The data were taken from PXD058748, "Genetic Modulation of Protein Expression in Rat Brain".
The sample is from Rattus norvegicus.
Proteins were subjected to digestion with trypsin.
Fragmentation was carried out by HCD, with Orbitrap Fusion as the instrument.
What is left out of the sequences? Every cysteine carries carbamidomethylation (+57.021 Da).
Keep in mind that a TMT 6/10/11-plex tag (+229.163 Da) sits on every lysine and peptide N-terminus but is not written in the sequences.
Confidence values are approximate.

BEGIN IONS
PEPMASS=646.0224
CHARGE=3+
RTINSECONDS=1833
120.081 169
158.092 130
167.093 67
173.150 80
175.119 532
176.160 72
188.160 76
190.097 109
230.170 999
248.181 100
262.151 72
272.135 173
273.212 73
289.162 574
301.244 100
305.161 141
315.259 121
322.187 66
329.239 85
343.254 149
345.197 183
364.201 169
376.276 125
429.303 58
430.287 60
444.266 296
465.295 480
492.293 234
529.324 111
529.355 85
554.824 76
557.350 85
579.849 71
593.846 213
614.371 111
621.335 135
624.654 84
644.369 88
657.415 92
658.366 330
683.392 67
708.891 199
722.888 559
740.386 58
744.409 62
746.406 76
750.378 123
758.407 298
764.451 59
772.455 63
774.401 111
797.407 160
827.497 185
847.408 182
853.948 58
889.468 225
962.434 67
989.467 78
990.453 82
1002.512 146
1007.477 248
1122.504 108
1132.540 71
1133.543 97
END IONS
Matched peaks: 230.17 is tag ion, 722.89 is b(8)++, 175.12 is y(1), 465.30 is b(4)++, 658.37 is b(7)++, 758.41 is b(9)++, 1007.48 is y(8), 492.29 is y(4), 593.85 is b(6)++, 120.08 is imm. F, 797.41 is y(11)++, 343.25 is b(1), 305.16 is y(2)-NH3, 621.34 is y(5), 158.09 is y(1)-NH3, 750.38 is y(6), 315.26 is a(1), 529.32 is b(5)++, 1122.50 is y(9), 990.45 is y(8)-NH3, 989.47 is y(8)-H2O, 322.19 is y(2), 740.39 is y(10)++, 429.30 is a(2)
Interpretation: INKDQEEEAVFR 0.99
Mods: only the fixed ones
Elemental formula: C79[13C]8H140N20[15N]2O27
Theoretical neutral mass: 1935.0467 Da
Intensity explained: 54%
Cleavages seen: 11 of 11
Protein match: Cytosolic endo-beta-N-acetylglucosaminidase (Engase, A6HL61)
Protein positions: 39-50
Species: Rattus norvegicus
Observed mass: 1935.045 Da